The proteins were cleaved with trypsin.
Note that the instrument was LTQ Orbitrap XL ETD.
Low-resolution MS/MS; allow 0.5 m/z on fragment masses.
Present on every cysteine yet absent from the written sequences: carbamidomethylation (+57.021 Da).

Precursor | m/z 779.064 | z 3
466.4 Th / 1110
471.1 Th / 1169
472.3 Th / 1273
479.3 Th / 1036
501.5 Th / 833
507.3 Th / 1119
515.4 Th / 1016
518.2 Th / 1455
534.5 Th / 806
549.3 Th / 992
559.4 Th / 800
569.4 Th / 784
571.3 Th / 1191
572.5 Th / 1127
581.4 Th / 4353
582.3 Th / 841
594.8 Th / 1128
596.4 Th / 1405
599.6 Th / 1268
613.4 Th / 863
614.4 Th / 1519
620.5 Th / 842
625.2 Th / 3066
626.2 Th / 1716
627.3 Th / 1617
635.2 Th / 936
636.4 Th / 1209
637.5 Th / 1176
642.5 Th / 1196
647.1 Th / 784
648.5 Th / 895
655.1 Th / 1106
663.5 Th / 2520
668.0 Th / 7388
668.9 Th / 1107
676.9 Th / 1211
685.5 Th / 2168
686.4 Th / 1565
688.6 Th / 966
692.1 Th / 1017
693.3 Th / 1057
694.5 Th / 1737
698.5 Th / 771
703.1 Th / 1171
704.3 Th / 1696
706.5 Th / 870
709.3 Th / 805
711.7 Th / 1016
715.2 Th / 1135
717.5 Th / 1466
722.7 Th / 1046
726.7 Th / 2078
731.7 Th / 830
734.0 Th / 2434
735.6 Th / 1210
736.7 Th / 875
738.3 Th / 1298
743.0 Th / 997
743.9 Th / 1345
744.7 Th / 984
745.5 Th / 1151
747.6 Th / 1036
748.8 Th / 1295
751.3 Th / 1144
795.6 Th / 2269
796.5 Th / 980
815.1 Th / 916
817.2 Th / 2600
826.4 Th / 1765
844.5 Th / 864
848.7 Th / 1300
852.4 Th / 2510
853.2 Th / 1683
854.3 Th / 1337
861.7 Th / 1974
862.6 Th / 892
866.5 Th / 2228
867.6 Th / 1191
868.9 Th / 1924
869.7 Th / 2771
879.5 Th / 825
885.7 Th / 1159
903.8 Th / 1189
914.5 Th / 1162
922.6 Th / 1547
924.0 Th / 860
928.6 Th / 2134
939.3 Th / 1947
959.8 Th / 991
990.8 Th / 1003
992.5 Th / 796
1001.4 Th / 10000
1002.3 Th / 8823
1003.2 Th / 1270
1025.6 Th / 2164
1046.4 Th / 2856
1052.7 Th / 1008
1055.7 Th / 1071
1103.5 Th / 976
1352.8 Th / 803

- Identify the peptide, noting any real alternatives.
  * VSVNTIAPASEDVSVATIDYQR (prob. 0.99)

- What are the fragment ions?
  {"581.4": "y4", "866.5": "y7", "685.5": "b7", "1025.6": "y19++", "861.7": "y16++", "694.5": "y5", "922.6": "b10-H2O", "614.4": "b6", "596.4": "b6-H2O", "735.6": "b15++", "642.5": "b13++", "867.6": "y7 iso1", "466.4": "y3", "1052.7": "y9", "582.3": "y4 iso1", "501.5": "b5", "698.5": "y12++"}

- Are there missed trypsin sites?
  Zero.